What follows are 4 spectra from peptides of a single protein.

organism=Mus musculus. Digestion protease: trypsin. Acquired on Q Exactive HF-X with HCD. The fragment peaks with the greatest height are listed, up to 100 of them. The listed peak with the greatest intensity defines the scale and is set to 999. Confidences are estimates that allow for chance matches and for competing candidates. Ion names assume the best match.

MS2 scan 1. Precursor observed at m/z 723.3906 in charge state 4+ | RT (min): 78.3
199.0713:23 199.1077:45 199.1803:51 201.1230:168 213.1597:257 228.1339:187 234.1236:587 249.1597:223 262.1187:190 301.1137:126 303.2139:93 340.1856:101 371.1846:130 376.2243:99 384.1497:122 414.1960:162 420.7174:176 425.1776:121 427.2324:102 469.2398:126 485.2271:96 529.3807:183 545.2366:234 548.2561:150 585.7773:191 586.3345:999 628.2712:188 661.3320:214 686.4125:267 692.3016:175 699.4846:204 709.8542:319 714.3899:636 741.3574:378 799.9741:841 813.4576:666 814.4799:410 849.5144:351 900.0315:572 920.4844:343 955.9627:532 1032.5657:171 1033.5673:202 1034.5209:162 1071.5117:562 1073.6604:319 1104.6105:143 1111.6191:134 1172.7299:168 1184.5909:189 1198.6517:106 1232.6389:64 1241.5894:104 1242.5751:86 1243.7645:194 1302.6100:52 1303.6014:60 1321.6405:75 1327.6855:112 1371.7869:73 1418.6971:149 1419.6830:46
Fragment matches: 303.2139 -> y(2); 529.3807 -> y(4); 699.4846 -> y(6); 1073.6604 -> y(9); 1172.7299 -> y(10); 1243.7645 -> y(11); 1371.7869 -> y(12); 686.4125 -> y(12)^2; 799.9741 -> y(14)^2; 849.5144 -> y(15)^2; 900.0315 -> y(16)^2; 414.1960 -> b(4); 545.2366 -> b(5); 692.3016 -> b(6); 301.1137 -> GDQ internal; 427.2324 -> NLQA internal
Likeliest peptide: LGDQMFTNGQTVNLQAVMKDAVLIRK
Estimated probability: 99%
Runners-up: -

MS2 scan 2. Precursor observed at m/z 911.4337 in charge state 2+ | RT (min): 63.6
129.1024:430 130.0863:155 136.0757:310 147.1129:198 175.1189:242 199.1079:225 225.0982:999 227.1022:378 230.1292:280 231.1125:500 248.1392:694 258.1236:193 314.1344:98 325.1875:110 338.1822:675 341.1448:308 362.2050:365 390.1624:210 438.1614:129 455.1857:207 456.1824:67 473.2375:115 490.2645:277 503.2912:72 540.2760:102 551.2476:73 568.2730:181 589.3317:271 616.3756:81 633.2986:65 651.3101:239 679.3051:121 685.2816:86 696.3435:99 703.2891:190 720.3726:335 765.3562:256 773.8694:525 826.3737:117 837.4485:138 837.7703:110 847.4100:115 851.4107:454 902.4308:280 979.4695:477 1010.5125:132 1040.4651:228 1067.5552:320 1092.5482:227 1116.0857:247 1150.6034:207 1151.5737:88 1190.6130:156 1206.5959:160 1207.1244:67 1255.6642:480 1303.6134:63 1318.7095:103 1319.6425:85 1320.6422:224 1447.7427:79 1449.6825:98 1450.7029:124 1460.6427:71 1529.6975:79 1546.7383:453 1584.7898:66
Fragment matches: 147.1129 -> y(1); 362.2050 -> y(4); 490.2645 -> y(5); 589.3317 -> y(6); 720.3726 -> y(7); 851.4107 -> y(8); 979.4695 -> y(9); 1092.5482 -> y(10); 1206.5959 -> y(11); 1320.6422 -> y(12); 1449.6825 -> y(13); 1546.7383 -> y(14); 773.8694 -> y(14)^2; 847.4100 -> y(15)^2; 129.1024 -> y(1)-18; 130.0863 -> y(1)-17; 473.2375 -> y(5)-17; 1303.6134 -> y(12)-17; 765.3562 -> y(14)-17^2; 258.1236 -> b(2)-18; 826.3737 -> b(7)-17; 1529.6975 -> b(13)-18; 248.1392 -> a(2); 902.4308 -> precursor-18^2; 199.1079 -> PE-28 internal; 227.1022 -> PE internal; 341.1448 -> PEN internal; 455.1857 -> PENN internal; 568.2730 -> PENNL internal
Likeliest peptide: QFPENNLQMMVQSGAK
Estimated probability: 99%
Runners-up: -

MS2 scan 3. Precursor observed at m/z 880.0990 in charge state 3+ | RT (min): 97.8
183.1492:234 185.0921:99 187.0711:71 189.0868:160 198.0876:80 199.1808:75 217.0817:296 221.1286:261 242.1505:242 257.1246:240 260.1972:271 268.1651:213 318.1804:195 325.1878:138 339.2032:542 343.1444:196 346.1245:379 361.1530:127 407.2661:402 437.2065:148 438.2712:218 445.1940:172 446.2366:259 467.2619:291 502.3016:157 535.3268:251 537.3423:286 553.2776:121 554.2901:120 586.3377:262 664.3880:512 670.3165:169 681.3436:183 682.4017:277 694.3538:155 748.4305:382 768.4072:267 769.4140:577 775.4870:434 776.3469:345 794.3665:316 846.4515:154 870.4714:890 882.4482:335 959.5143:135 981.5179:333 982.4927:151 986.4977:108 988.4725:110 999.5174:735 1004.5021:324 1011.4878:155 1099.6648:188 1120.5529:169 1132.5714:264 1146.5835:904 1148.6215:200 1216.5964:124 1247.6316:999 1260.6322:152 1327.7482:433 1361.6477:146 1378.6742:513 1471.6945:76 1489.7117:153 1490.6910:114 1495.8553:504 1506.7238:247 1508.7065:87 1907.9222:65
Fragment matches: 260.1972 -> y(2); 407.2661 -> y(3); 535.3268 -> y(4); 268.1651 -> y(4)^2; 682.4017 -> y(5); 769.4140 -> y(6); 870.4714 -> y(7); 999.5174 -> y(8); 1146.5835 -> y(9); 1247.6316 -> y(10); 1378.6742 -> y(11); 1506.7238 -> y(12); 318.1804 -> b(3); 446.2366 -> b(4); 794.3665 -> b(8); 1004.5021 -> b(10); 1132.5714 -> b(11); 1260.6322 -> b(12); 981.5179 -> y(8)-18; 982.4927 -> y(8)-17; 1361.6477 -> y(11)-17; 1489.7117 -> y(12)-17; 776.3469 -> b(8)-18; 986.4977 -> b(10)-18; 185.0921 -> SP internal; 189.0868 -> TS internal; 242.1505 -> IQ internal; 257.1246 -> QQ internal; 339.2032 -> PLQ internal; 343.1444 -> QMT-18 internal; 361.1530 -> QMT internal; 467.2619 -> PLQQ internal
Likeliest peptide: FGIQSSSSPLQQMTFETSFQFLK
Estimated probability: 99%
Runners-up: -

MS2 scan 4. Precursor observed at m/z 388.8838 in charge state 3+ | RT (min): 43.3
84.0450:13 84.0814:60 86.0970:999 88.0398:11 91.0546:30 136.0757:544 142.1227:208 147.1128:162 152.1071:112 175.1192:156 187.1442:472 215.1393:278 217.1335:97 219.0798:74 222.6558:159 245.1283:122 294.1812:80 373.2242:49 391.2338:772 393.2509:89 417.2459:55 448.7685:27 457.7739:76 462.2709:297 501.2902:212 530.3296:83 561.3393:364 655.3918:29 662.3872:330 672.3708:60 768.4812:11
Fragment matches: 175.1192 -> y(1); 222.6558 -> y(3)^2; 393.2509 -> y(6)^2; 457.7739 -> y(7)^2; 501.2902 -> y(8)^2; 655.3918 -> y(5)-17; 448.7685 -> y(7)-18^2; 84.0450 -> imm E-18; 86.0970 -> imm L/I; 88.0398 -> imm D; 136.0757 -> imm Y
Likeliest peptide: YSEILDLRR
Estimated probability: 99%
Runners-up: -
Another precursor seems to contribute: LTVAPFK, 2+, precursor 388.24. Ions: 147.1128 -> y(1); 215.1393 -> b(2); 294.1812 -> y(2); 391.2338 -> y(3); 462.2709 -> y(4); 561.3393 -> y(5); 662.3872 -> y(6)

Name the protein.
DNA-directed RNA polymerase I subunit RPA1 (Polr1a, O35134).